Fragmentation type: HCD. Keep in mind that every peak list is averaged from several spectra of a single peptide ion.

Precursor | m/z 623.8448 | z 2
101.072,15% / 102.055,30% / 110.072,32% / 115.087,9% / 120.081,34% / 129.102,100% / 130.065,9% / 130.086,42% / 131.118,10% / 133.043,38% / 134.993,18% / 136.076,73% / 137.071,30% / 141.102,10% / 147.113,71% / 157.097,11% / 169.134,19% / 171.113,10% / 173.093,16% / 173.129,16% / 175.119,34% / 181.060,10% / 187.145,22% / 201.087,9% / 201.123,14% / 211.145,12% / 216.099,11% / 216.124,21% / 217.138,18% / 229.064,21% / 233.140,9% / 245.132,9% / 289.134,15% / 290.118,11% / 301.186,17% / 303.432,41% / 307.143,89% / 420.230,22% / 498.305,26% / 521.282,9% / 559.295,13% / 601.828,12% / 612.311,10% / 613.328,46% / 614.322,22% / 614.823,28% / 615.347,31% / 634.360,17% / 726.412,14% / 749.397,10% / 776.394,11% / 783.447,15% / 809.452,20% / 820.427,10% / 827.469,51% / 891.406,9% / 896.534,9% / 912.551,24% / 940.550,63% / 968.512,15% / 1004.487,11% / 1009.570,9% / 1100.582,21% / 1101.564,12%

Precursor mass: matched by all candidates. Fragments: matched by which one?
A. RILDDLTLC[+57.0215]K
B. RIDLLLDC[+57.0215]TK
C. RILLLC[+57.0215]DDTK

A
Totals of matched b and y ions: 12 for A, 4 for B and 2 for C.

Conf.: 99%
Interpreted peaks:
y1-H2O+	129.102
y1-NH3+	130.086
imm C(cam)	133.043
y1+	147.113
y2-H2O+	289.134
y2-NH3+	290.118
y2+	307.143
y3+	420.230
b4+	498.305
y4+	521.282
b5+	613.328
b5+ M+1	614.322
y5+	634.360
b6+	726.412
y6+	749.397
b7-H2O+	809.452
b7+	827.469
a8+	912.551
b8+	940.550
b9+	1100.582